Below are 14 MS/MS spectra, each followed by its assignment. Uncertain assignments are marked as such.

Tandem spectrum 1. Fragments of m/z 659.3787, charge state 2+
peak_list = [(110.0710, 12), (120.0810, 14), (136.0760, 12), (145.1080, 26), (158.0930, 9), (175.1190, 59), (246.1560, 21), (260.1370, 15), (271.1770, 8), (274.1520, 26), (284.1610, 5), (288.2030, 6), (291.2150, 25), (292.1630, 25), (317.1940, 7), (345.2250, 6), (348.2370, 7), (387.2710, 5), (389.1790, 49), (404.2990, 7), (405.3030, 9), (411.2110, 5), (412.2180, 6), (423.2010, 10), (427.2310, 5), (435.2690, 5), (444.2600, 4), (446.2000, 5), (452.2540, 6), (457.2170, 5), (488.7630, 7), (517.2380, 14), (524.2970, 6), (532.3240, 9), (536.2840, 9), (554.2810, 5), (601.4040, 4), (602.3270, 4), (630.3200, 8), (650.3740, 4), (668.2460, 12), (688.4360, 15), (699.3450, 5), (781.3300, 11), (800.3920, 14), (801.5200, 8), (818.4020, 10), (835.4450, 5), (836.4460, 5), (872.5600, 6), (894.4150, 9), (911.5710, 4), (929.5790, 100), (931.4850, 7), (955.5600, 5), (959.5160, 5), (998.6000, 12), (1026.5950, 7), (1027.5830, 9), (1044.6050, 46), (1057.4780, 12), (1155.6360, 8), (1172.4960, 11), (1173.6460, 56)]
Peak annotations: 175.12 y1; 288.20 y2; 387.27 y3; 601.40 y5; 688.44 y6; 801.52 y7; 872.56 y8; 929.58 y9; 1044.61 y10; 274.15 b1; 389.18 b2; 446.20 b3; 517.24 b4; 630.32 b5; 818.40 b7; 931.49 b8; 158.09 y1-NH3; 271.18 y2-NH3; 911.57 y9-H2O; 1026.60 y10-H2O; 1027.58 y10-NH3; 699.35 b6-H2O; 800.39 b7-H2O; 246.16 a1; 602.33 a5; 650.37 precursor-H2O 2+; 145.11 whole tag
Proposed peptides:
1) [iTRAQ4plex]-EDGAISTIVLR [very high]

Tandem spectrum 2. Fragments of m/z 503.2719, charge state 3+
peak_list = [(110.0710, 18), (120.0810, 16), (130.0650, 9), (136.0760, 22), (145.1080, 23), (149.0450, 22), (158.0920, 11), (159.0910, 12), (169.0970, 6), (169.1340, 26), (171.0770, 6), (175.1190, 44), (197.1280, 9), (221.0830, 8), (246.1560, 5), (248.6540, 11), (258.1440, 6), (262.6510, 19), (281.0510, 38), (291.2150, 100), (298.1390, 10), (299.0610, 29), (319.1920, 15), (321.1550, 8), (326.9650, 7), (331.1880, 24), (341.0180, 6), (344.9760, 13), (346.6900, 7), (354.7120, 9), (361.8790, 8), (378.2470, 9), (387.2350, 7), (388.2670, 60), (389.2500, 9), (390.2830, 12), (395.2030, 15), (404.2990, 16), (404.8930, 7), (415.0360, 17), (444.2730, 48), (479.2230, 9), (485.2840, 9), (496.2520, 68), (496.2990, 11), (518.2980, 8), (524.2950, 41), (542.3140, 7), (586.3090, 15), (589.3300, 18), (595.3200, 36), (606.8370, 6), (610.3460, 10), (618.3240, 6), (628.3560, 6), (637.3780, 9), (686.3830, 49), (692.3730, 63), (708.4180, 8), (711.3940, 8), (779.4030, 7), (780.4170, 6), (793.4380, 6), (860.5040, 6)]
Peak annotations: 175.12 y1; 395.20 y3; 496.25 y4; 595.32 y5; 692.37 y6; 346.69 y6 2+; 779.40 y7; 331.19 b1; 444.27 b2; 628.36 b4; 158.09 y1-NH3; 321.16 y2-NH3; 479.22 y4-NH3; 610.35 b4-H2O; 711.39 b5-H2O; 258.14 int VTG; 136.08 Y immonium; 159.09 W immonium; 145.11 whole tag
Proposed peptides:
1) [iTRAQ4plex]-WLPSTSPVTGYR [very high]

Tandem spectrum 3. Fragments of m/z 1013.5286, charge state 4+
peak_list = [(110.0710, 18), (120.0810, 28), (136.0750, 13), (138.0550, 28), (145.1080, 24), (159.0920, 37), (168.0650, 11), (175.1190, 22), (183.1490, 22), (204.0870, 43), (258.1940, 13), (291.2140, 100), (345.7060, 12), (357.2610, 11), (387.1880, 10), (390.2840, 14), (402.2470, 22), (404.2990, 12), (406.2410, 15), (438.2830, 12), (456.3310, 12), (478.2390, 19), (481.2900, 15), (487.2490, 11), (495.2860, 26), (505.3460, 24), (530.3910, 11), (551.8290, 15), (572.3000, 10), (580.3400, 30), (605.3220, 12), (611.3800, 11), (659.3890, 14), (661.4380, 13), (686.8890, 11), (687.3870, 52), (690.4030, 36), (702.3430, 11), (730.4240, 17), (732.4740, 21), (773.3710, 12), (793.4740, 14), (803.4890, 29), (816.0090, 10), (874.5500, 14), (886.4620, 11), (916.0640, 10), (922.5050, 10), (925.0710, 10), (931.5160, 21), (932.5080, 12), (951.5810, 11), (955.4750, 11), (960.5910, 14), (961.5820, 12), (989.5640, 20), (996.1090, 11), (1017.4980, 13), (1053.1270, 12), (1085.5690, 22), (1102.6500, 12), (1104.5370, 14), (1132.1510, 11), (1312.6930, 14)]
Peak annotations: 175.12 y1; 258.19 b1; 530.39 b2; 874.55 b12 2+; 925.07 b13 2+; 960.59 b14 2+; 996.11 b15 2+; 1053.13 b16 2+; 702.34 y6-CH4SO; 1104.54 y10-CH4SO; 816.01 b11-H2O 2+; 916.06 b13-H2O 2+; 951.58 b14-H2O 2+; 120.08 F immonium; 136.08 Y immonium; 145.11 whole tag
Proposed peptides:
1) [iTRAQ4plex]-LK[iTRAQ4plex]PAFIK[iTRAQ4plex]PYGTVTAANSSFLTDGASAMLIM[Oxidation]SEDR [very low]
2) [iTRAQ4plex]-LK[iTRAQ4plex]PAFIK[iTRAQ4plex]PYGTVTAANSSFLTDGASAM[Oxidation]LIMSEDR [very low]

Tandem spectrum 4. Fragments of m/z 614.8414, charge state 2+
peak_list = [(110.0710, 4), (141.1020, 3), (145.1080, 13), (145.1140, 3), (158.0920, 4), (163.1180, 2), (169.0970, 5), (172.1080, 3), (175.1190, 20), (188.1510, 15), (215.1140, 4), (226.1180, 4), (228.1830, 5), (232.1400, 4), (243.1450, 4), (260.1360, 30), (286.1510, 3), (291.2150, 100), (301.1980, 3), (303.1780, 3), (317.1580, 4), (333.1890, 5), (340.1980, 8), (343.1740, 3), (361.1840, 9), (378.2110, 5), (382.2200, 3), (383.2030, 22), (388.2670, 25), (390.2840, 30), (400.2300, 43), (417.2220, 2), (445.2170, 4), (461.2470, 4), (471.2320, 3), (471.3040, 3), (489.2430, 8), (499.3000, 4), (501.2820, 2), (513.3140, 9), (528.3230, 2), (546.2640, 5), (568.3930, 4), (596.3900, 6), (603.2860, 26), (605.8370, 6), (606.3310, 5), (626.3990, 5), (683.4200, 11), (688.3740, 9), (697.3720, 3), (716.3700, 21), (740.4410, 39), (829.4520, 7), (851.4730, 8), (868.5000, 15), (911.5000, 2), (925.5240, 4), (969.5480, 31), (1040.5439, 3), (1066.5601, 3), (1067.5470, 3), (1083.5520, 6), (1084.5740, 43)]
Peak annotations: 175.12 y1; 232.14 y2; 303.18 y3; 400.23 y4; 513.31 y5; 626.40 y6; 683.42 y7; 740.44 y8; 868.50 y9; 969.55 y10; 260.14 b1; 361.18 b2; 489.24 b3; 546.26 b4; 603.29 b5; 716.37 b6; 829.45 b7; 158.09 y1-NH3; 215.11 y2-NH3; 286.15 y3-NH3; 382.22 y4-H2O; 383.20 y4-NH3; 851.47 y9-NH3; 343.17 b2-H2O; 471.23 b3-H2O; 333.19 a2; 461.25 a3; 688.37 a6; 605.84 precursor-H2O 2+; 606.33 precursor-NH3 2+; 141.10 int PA-CO; 169.10 int PA; 226.12 int PAG; 145.11 whole tag
Proposed peptides:
1) [iTRAQ4plex]-DTQGGLIPAGR [very high]

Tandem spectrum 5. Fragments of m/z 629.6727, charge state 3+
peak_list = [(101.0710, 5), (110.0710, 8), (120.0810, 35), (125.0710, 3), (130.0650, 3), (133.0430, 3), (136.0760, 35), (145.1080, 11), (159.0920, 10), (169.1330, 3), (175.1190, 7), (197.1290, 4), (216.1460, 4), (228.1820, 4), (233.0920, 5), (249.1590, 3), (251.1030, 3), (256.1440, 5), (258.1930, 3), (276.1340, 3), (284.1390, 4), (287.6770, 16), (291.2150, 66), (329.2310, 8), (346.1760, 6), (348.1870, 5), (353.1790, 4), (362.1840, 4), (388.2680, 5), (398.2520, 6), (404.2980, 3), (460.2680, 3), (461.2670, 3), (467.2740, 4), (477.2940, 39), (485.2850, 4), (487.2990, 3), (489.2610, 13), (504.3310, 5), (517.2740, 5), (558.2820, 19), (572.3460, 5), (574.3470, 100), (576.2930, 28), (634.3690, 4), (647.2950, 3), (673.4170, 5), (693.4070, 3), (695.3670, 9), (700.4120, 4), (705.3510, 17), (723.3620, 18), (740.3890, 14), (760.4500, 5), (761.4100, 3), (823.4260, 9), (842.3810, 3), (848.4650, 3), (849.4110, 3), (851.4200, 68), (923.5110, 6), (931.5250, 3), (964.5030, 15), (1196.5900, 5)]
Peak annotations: 291.22 y1; 477.29 y2; 574.35 y3; 287.68 y3 2+; 673.42 y4; 760.45 y5; 923.51 y6; 216.15 b1; 329.23 b2; 489.26 b3; 576.29 b4; 723.36 b5; 851.42 b6; 964.50 b7; 460.27 y2-NH3; 558.28 b4-H2O; 705.35 b5-H2O; 1196.59 b9-H2O; 461.27 a3; 695.37 a5; 823.43 a6; 169.13 int VP-CO; 197.13 int VP; 233.09 int YS-H2O; 251.10 int YS; 256.14 int PW-CO; 276.13 int FQ; 284.14 int PW; 101.07 Q immonium; 120.08 F immonium; 133.04 C(cam) immonium; 136.08 Y immonium; 159.09 W immonium; 145.11 whole tag
Proposed peptides:
1) [iTRAQ4plex]-ALC[Carbamidomethyl]SFQIYSVPWK[iTRAQ4plex] [very high]

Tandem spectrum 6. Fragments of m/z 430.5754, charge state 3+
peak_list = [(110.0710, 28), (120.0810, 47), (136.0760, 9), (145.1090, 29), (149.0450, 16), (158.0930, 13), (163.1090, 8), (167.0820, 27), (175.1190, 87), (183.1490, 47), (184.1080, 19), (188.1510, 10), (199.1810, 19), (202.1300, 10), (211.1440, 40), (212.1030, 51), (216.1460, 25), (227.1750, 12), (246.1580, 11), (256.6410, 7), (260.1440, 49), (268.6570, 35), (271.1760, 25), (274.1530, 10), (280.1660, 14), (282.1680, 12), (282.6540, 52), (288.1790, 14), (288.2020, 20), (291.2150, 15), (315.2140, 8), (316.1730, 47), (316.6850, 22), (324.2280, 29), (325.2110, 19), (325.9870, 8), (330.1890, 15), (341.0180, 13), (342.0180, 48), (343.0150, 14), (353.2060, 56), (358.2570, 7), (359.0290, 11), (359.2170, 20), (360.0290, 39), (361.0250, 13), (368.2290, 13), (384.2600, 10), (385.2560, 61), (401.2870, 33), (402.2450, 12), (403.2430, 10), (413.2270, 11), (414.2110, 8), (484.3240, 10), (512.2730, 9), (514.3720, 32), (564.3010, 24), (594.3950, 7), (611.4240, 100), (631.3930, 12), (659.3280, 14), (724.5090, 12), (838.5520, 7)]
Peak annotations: 175.12 y1; 288.20 y2; 385.26 y3; 484.32 y4; 631.39 y5; 282.17 b1; 659.33 b4; 158.09 y1-NH3; 271.18 y2-NH3; 368.23 y3-NH3; 512.27 b3-H2O; 256.64 b3-H2O 2+; 110.07 H immonium; 120.08 F immonium; 145.11 whole tag
Proposed peptides:
1) [iTRAQ4plex]-HFTEFVPLR [very high]

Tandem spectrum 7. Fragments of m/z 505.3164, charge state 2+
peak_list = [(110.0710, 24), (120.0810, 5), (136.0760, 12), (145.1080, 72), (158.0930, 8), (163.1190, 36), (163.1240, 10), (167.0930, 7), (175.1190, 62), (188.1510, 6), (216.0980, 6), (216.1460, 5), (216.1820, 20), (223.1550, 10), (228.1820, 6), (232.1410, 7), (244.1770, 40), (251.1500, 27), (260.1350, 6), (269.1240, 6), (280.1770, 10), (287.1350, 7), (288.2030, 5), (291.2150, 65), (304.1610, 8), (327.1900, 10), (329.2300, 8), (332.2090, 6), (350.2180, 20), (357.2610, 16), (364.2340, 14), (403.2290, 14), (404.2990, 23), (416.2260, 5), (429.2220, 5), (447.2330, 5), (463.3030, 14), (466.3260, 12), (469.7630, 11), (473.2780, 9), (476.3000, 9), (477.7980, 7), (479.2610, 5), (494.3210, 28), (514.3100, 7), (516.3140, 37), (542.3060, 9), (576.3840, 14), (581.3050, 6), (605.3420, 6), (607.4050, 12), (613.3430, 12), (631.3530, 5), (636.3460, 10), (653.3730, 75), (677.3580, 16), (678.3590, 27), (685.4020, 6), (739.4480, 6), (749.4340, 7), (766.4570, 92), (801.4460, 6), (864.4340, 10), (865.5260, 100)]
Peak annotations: 175.12 y1; 304.16 y2; 403.23 y3; 516.31 y4; 653.37 y5; 327.19 y5 2+; 766.46 y6; 244.18 b1; 357.26 b2; 494.32 b3; 607.41 b4; 158.09 y1-NH3; 287.14 y2-NH3; 636.35 y5-NH3; 749.43 y6-NH3; 216.18 a1; 466.33 a3; 223.16 int IH-CO; 251.15 int IH; 350.22 int HLV; 364.23 int IHL; 463.30 int IHLV; 479.26 int HLVE; 110.07 H immonium; 145.11 whole tag
Proposed peptides:
1) [iTRAQ4plex]-VIHLVER [very high]

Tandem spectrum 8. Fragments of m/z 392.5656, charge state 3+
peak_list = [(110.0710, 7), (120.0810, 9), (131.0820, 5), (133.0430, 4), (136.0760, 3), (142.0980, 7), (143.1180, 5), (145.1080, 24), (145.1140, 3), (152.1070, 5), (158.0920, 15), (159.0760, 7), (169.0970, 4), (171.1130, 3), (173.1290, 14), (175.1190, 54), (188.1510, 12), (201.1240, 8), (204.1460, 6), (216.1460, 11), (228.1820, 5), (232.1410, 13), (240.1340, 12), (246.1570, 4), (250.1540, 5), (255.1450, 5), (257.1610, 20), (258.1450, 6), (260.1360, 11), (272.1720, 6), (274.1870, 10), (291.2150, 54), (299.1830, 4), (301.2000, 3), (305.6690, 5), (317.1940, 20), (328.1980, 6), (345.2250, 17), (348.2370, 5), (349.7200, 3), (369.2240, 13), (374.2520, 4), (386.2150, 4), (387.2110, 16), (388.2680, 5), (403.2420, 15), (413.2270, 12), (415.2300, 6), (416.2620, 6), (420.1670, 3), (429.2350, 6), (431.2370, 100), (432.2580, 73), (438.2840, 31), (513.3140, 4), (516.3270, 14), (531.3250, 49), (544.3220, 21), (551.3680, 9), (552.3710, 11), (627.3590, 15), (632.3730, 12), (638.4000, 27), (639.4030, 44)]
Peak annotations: 175.12 y1; 274.19 y2; 345.23 y3; 432.26 y4; 531.33 y5; 632.37 y6; 216.15 b1; 317.19 b2; 431.24 b3; 544.32 b4; 158.09 y1-NH3; 257.16 y2-NH3; 328.20 y3-NH3; 415.23 y4-NH3; 513.31 y5-H2O; 299.18 b2-H2O; 413.23 b3-H2O; 627.36 b5-H2O; 188.15 a1; 403.24 a3; 516.33 a4; 131.08 int SA-CO; 143.12 int AV-CO; 159.08 int SA; 171.11 int AV; 173.13 int TV-CO; 201.12 int TV; 240.13 int VSA-H2O; 258.15 int VSA; 145.11 whole tag
Proposed peptides:
1) [iTRAQ4plex]-ATNLTVSAVR [very high]

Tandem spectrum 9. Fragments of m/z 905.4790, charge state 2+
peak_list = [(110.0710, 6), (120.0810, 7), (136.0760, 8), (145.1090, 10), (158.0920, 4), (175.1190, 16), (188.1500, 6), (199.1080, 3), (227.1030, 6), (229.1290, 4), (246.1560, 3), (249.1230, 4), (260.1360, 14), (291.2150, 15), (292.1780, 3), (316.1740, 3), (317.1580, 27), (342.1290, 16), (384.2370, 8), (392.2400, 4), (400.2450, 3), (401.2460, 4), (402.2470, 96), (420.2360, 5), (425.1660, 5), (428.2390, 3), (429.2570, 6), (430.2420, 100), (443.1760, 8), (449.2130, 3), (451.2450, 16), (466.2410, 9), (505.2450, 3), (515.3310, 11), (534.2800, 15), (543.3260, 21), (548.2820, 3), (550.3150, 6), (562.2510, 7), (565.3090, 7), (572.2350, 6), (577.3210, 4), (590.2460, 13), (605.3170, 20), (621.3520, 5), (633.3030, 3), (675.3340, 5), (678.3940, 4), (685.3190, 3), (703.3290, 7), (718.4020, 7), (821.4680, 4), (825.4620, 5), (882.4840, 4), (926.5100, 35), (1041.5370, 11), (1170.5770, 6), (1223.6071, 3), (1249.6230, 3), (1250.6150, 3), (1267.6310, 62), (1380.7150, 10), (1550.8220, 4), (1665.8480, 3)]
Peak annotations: 175.12 y1; 246.16 y2; 466.24 y4; 565.31 y5; 678.39 y6; 825.46 y7; 926.51 y8; 1041.54 y9; 1170.58 y10; 1267.63 y11; 1380.72 y12; 1550.82 y14; 260.14 b1; 317.16 b2; 430.24 b3; 543.33 b4; 158.09 y1-NH3; 229.13 y2-NH3; 449.21 y4-NH3; 548.28 y5-NH3; 1249.62 y11-H2O; 1250.62 y11-NH3; 402.25 a3; 515.33 a4; 199.11 int PE-CO; 227.10 int PE; 249.12 int TF; 342.13 int PED; 443.18 int PEDT; 590.25 int PEDTF; 703.33 int PEDTFI; 120.08 F immonium; 136.08 Y immonium; 145.11 whole tag
Proposed peptides:
1) [iTRAQ4plex]-DGLLPEDTFIVGYAR [very high]

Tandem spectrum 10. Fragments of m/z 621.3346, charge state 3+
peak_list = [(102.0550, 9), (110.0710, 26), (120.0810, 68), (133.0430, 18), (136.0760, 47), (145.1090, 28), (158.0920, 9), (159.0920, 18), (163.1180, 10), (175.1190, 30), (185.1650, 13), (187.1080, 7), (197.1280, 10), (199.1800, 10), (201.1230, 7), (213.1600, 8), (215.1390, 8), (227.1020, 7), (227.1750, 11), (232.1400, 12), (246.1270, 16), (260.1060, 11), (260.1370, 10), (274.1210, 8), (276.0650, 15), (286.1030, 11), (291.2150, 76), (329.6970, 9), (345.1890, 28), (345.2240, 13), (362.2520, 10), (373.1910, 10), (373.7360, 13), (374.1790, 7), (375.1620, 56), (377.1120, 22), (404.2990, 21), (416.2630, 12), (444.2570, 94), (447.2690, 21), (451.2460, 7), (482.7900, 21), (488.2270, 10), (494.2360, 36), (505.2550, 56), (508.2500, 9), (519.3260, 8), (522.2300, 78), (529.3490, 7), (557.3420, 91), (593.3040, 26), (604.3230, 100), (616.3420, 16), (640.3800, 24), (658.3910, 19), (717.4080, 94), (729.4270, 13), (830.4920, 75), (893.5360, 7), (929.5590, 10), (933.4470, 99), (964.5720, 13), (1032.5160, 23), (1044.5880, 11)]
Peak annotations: 175.12 y1; 232.14 y2; 345.22 y3; 505.26 y4; 604.32 y5; 717.41 y6; 830.49 y7; 929.56 y8; 1044.59 y9; 345.19 b2; 444.26 b3; 557.34 b4; 658.39 b5; 933.45 b7; 1032.52 b8; 158.09 y1-NH3; 488.23 y4-NH3; 640.38 b5-H2O; 416.26 a3; 529.35 a4; 185.17 int VI-CO; 197.13 int IT-H2O; 199.18 int LL-CO; 213.16 int VI; 215.14 int IT; 227.18 int LL; 246.13 int C[Carbamidomethyl]I-CO; 260.11 int VC[Carbamidomethyl]; 274.12 int C[Carbamidomethyl]I; 276.07 int C[Carbamidomethyl]D; 373.19 int LVC[Carbamidomethyl]; 377.11 int TC[Carbamidomethyl]D; 102.06 E immonium; 133.04 C(cam) immonium; 145.11 whole tag
Proposed peptides:
1) [iTRAQ4plex]-AEVITC[Carbamidomethyl]DVLLVC[Carbamidomethyl]IGR [very high]

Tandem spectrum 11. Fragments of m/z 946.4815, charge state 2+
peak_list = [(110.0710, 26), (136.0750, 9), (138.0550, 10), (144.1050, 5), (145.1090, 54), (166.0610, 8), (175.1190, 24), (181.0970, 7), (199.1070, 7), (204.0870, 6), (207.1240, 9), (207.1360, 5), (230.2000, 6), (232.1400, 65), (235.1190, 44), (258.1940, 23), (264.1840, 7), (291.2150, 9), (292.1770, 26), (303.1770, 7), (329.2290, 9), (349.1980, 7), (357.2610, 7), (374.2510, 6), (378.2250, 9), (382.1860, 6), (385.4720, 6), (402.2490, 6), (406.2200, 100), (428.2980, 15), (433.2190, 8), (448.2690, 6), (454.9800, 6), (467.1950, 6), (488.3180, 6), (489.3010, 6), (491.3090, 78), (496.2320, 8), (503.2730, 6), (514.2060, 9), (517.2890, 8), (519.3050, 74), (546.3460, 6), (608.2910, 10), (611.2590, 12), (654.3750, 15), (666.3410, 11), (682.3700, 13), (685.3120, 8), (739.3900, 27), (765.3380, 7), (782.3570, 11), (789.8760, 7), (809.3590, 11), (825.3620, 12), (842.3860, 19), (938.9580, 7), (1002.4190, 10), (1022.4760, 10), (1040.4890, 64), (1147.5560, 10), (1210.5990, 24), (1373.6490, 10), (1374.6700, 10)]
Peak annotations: 175.12 y1; 232.14 y2; 842.39 y7; 1040.49 y9; 1210.60 y11; 1373.65 y12; 292.18 b1; 406.22 b2; 519.31 b3; 682.37 b4; 739.39 b5; 825.36 y7-NH3; 1022.48 y9-H2O; 264.18 a1; 378.23 a2; 491.31 a3; 654.38 a4; 181.10 int PT-H2O; 199.11 int PT; 207.12 int PH-CO; 235.12 int PH; 382.19 int PHF; 433.22 int PTPH; 496.23 int PHFN; 514.21 int HFND; 611.26 int PHFND; 110.07 H immonium; 136.08 Y immonium; 145.11 whole tag
Proposed peptides:
1) [iTRAQ4plex]-FNLYGIPTPHFNDGR [very high]

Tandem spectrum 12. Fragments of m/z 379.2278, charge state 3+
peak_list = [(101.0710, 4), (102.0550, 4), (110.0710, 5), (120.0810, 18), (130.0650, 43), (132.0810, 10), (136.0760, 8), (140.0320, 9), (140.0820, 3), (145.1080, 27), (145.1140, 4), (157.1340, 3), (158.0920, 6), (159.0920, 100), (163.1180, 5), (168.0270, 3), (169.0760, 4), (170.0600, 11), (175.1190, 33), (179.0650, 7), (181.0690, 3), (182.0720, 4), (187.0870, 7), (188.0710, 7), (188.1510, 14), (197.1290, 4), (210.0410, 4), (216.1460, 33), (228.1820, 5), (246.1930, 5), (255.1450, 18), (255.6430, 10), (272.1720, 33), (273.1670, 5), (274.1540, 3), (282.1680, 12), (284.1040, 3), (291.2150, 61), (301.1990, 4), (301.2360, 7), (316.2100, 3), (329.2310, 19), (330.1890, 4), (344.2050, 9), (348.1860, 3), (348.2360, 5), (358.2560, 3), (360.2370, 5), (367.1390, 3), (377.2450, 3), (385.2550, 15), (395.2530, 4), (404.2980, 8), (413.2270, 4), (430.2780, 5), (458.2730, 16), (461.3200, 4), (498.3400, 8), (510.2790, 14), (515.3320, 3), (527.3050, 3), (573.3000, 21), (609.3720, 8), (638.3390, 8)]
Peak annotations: 175.12 y1; 272.17 y2; 385.26 y3; 498.34 y4; 282.17 b1; 395.25 b2; 510.28 b3; 255.64 b3 2+; 638.34 b4; 158.09 y1-NH3; 255.15 y2-NH3; 609.37 y5-NH3; 377.25 b2-H2O; 101.07 Q immonium; 110.07 H immonium; 145.11 whole tag
Proposed peptides:
1) [iTRAQ4plex]-HLDQIIPR [very high]

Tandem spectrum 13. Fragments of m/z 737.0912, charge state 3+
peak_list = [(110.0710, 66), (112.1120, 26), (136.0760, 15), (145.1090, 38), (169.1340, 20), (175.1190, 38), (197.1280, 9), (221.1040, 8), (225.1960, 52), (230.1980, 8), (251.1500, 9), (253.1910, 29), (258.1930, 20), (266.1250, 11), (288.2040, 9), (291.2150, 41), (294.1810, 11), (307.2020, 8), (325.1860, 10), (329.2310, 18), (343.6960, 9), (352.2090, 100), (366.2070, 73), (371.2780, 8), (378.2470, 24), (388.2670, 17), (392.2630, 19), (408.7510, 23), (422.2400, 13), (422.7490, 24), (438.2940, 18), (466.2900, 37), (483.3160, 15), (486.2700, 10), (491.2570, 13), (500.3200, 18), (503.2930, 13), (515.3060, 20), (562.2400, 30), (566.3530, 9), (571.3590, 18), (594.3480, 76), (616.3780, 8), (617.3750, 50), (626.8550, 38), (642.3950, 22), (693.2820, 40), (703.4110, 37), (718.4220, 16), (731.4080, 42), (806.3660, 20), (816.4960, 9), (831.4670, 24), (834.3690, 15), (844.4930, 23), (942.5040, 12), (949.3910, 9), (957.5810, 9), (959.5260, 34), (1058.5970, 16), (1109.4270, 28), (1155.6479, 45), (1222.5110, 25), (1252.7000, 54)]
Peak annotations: 175.12 y1; 288.20 y2; 503.29 y4; 616.38 y5; 703.41 y6; 352.21 y6 2+; 831.47 y7; 959.53 y8; 1058.60 y9; 1155.65 y10; 1252.70 y11; 626.86 y11 2+; 329.23 b2; 466.29 b3; 594.35 b4; 731.41 b5; 366.21 b5 2+; 844.49 b6; 422.75 b6 2+; 957.58 b7; 486.27 y4-NH3; 343.70 y6-NH3 2+; 942.50 y8-NH3; 438.29 a3; 566.35 a4; 816.50 a6; 169.13 int PV-CO; 197.13 int PV; 251.15 int IH; 266.13 int HQ; 294.18 int PPV; 325.19 int PVQ; 422.24 int PPVQ; 110.07 H immonium; 145.11 whole tag
Proposed peptides:
1) [iTRAQ4plex]-AIHQHLLPPVQQSLNTLR [very high]

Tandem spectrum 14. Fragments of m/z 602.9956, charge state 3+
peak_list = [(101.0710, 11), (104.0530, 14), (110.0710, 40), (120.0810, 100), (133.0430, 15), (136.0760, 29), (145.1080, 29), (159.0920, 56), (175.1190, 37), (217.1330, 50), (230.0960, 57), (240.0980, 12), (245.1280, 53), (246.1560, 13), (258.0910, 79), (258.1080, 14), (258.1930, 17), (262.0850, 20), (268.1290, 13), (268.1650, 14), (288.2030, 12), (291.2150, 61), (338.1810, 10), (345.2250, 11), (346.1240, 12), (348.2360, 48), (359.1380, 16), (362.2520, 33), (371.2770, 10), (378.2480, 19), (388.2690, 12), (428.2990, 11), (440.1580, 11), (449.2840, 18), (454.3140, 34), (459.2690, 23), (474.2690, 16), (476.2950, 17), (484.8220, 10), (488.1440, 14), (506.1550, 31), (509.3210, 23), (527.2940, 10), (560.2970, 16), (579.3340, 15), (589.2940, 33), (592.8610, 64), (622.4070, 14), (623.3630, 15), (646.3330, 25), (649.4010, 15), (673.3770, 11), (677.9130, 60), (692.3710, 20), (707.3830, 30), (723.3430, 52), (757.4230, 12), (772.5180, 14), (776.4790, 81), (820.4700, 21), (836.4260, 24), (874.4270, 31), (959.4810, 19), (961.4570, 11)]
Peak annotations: 175.12 y1; 338.18 y2; 707.38 y5; 820.47 y6; 246.16 b1; 345.23 b2; 474.27 b3; 589.29 b4; 874.43 b7; 101.07 Q immonium; 136.08 Y immonium; 145.11 whole tag
Proposed peptides:
1) [iTRAQ4plex]-TVEDLDGLIQQIYR [high]

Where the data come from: The sample originates from Mus musculus. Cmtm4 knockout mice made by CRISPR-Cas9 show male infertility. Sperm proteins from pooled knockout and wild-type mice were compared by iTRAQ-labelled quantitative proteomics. Digestion protease: trypsin. MS used: Q Exactive.